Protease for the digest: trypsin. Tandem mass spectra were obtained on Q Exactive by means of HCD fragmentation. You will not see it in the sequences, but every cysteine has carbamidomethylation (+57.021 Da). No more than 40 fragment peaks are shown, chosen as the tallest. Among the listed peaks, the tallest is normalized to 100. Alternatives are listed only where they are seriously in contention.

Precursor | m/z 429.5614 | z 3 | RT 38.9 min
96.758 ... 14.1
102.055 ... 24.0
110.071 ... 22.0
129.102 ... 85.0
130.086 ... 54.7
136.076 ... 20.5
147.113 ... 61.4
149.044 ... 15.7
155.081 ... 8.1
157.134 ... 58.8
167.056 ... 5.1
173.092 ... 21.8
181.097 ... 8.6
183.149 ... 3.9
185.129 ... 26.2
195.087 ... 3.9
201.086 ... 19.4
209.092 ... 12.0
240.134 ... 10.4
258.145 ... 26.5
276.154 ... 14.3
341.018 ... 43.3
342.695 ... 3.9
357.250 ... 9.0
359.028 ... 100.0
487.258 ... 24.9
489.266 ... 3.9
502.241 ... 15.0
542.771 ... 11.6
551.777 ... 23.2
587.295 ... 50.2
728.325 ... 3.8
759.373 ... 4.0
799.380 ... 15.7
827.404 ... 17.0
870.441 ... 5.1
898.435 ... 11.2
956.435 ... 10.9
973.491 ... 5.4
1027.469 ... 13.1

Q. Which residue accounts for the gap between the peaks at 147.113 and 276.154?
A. The match is glutamate (E): gap 129.041, residue mass 129.043.

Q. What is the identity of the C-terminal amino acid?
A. Lysine, i.e. K.

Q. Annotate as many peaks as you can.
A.
y1 +K 147.113
y2 +E 276.154
y4 +NV 489.266
y8^2+ 487.258
y9^2+ +E 551.777
y10^2+ +A 587.295
b2 +IA 185.129
y1-H2O 129.102
y1-NH3 130.086
y2-H2O 258.145
y9-H2O^2+ 542.771
a2 157.134
internal AE-CO 173.092
internal AE 201.086
E immonium 102.055

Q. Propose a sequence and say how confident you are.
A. IAEAQRENVEK
Confidence in the match: very strong
Other candidates: none

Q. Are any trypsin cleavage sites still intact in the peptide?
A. The number of missed sites is 1: after R6.

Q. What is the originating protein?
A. Syntaxin (TRIADDRAFT_66403, B3S2K7, Trichoplax adhaerens), residues 120 to 130.

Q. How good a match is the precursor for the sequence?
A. The m/z should be 429.5615 in theory, so the error is -0.2 ppm.